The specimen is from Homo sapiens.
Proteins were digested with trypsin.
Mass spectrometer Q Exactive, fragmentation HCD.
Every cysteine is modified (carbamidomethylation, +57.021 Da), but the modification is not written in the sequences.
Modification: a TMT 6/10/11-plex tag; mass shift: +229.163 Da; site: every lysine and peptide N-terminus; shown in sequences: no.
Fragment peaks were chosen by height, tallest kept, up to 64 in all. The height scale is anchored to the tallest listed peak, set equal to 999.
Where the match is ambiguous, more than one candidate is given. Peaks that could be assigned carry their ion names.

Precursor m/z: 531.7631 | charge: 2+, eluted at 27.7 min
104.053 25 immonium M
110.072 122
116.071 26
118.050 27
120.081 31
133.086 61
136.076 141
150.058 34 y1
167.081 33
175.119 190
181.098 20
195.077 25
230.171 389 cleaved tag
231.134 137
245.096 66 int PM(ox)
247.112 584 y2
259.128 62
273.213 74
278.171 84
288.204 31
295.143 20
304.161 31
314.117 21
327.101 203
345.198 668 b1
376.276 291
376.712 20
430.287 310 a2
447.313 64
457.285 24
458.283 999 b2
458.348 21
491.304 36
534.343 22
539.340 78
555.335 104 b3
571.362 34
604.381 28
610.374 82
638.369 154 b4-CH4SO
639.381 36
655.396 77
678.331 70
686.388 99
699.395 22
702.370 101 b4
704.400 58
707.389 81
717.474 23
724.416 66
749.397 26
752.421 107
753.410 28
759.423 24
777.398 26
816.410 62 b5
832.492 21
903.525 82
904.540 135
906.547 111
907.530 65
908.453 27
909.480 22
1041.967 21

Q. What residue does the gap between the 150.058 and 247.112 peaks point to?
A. The interval measures 97.054 and matches proline (P), residue mass 97.053.

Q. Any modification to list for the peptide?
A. Affirmative: oxidation on M4.

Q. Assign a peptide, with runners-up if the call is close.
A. DIPM(ox)NPM
Estimated confidence: firm
Also possible: none close

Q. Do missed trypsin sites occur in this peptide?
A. None were missed.

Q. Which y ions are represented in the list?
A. y1 and y2.

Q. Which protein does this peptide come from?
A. Antithrombin-III (SERPINC1, P01008), residues 46 to 52.